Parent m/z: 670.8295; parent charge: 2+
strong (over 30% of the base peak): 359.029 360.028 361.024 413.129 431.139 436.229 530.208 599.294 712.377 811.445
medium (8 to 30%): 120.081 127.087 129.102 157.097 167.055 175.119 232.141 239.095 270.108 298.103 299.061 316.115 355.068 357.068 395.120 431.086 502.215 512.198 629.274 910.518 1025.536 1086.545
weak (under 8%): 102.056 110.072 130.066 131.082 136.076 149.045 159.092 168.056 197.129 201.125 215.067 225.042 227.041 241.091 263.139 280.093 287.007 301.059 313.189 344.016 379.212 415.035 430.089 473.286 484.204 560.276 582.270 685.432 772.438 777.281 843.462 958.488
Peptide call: [+27.9949]-EGTDVVLYGFGR (0.90)
Chemical formula: C60H89N15O20; Monoisotopic mass: 1339.6408 Da; Cleavages seen: 10 of 11; From protein: Glyceraldehyde-3-phosphate dehydrogenase-like protein (gap2, Q02PG5); Residues: 109-120; Species: Pseudomonas aeruginosa; Observed mass: 1339.644 Da; Residues whose order the peaks leave open: E1-G2
Peaks accounted for:
| m/z | ion |
|---|---|
| 102.056 | imm. E |
| 120.081 | imm. F |
| 136.076 | imm. Y |
| 175.119 | y1 |
| 215.067 | b2 |
| 232.141 | y2 |
| 298.103 | b3-18 |
| 316.115 | b3 |
| 379.212 | y3 |
| 413.129 | b4-18 |
| 431.139 | b4 |
| 436.229 | y4 |
| 502.215 | a5 |
| 512.198 | b5-18 |
| 530.208 | b5 |
| 582.270 | y5-17 |
| 599.294 | y5 |
| 629.274 | b6 |
| 712.377 | y6 |
| 811.445 | y7 |
| 910.518 | y8 |
| 1025.536 | y9 |

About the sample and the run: The analysed material came from Pseudomonas aeruginosa BWHPSA046. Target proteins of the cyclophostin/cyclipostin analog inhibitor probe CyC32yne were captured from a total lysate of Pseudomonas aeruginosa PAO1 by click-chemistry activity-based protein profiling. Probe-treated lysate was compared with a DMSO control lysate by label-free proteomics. Sample conditions: strain: PAO1; material: total cell lysate; extract: streptavidin enrichment of desthiobiotin-clicked proteins. Proteolysis: trypsin. Tandem mass spectra were obtained on Q Exactive Plus. Multiply charged fragments may be listed at their singly charged m/z, since the data were charge-deconvoluted.